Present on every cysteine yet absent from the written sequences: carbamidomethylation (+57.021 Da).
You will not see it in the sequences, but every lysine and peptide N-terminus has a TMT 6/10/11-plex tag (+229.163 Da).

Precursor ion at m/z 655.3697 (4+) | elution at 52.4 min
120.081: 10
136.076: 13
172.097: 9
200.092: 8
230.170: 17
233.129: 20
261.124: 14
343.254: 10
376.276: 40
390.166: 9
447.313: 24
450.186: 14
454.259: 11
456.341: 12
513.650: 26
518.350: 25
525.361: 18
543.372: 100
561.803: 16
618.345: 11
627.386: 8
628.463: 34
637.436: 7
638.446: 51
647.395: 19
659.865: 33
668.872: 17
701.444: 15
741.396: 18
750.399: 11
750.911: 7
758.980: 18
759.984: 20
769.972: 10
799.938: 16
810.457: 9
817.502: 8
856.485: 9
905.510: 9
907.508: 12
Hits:
  LVEDIGHELTYVLPYEAAK - 0.99
Precursor mass error: +3.4 ppm | Backbone bonds with an ion: 12 of 18 | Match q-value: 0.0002 | Protein: P-type phospholipid transporter (Abca1, A0A8I5ZLK5) | Location: 1198-1216 | Order not shown by the fragments: V2-E8
Peaks accounted for: {"376.276": "y1 +K", "447.313": "y2 +A", "518.350": "y3 +A", "647.395": "y4 +E", "810.457": "y5 +Y", "907.508": "y6 +P", "454.259": "y6++", "343.254": "b1 +L", "561.803": "b8++", "618.345": "b9++ +L", "668.872": "b10++ +T", "750.399": "b11++ +Y", "799.938": "b12++ +V", "659.865": "b10-H2O++", "741.396": "b11-H2O++", "543.372": "a3", "233.129": "internal-PY-CO", "261.124": "internal-PY", "390.166": "internal-PYE", "136.076": "immonium Y", "230.170": "intact tag"}

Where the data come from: The material is from Rattus norvegicus. Recorded for this sample: material: adenohypophysis; multiplexed conditions: negative control and GnRH (gonadorelin) treated. The sample was digested using trypsin. The spectra come from Q Exactive HF, and fragmentation was by HCD.